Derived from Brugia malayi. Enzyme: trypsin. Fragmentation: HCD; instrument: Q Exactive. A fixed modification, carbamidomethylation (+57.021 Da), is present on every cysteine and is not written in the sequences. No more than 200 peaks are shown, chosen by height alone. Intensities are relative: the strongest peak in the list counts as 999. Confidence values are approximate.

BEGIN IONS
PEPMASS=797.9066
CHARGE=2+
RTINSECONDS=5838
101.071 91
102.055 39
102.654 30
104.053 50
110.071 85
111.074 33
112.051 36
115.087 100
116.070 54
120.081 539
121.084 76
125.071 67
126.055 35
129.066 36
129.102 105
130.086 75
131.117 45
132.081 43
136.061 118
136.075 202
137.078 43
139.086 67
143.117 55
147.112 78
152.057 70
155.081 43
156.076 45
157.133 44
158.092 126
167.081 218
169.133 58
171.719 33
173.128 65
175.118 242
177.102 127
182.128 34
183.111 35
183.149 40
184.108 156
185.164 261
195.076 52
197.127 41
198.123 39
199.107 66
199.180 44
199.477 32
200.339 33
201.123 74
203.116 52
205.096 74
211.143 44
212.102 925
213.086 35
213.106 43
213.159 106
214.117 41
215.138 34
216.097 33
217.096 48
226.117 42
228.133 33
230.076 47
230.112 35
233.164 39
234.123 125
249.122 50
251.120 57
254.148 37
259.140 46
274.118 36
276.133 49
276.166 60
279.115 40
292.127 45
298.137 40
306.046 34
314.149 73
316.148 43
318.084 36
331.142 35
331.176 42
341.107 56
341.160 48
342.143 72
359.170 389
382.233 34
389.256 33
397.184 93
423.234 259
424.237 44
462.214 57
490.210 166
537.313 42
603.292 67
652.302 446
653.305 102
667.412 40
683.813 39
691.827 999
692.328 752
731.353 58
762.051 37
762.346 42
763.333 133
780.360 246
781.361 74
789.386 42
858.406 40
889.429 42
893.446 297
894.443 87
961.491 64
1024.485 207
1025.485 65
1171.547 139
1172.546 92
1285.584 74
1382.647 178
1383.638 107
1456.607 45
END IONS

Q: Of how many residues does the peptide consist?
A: Residues: 14.

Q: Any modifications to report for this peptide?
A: No modifications to list.

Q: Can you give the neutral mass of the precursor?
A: Evaluating 2 × (m/z − 1.00728) gives 1593.799 Da.

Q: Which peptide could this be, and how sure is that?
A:
1. VIPNFMLQGGDFTR | firm

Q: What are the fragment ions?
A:
imm(Q): 101.071
imm(M): 104.053
imm(F): 120.081
imm(F)+i: 121.084
y1-NH3: 158.092
y1: 175.118
int. IP-CO: 183.149
int. PN-CO: 184.108
a2: 185.164
int. IP: 211.143
int. PN: 212.102
int. PN+i: 213.106
b2: 213.159
int. GGD: 230.076
int. FT: 249.122
int. FM-CO: 251.120
y2-NH3: 259.140
y2: 276.166
int. FM: 279.115
int. PNF: 359.170
y3: 423.234
y3+i: 424.237
int. PNFM: 490.210
int. PNFML: 603.292
y6: 652.302
y6+i: 653.305
y12^2: 691.827
y12^2+i: 692.328
int. PNFMLQ: 731.353
y7-H2O: 762.346
y7-NH3: 763.333
y7: 780.360
y7+i: 781.361
prec-NH3^2: 789.386
y8: 893.446
y8+i: 894.443
y9: 1024.485
y9+i: 1025.485
y10: 1171.547
y10+i: 1172.546
y11: 1285.584
y12: 1382.647

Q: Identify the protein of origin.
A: Peptidyl-prolyl cis-trans isomerase (Q17246), residues 63 to 76; number of other genes with the same peptide: 1.

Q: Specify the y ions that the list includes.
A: y1, y2, y3, y6, y7, y8, y9, y10, y11 and y12.

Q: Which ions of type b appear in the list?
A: b2.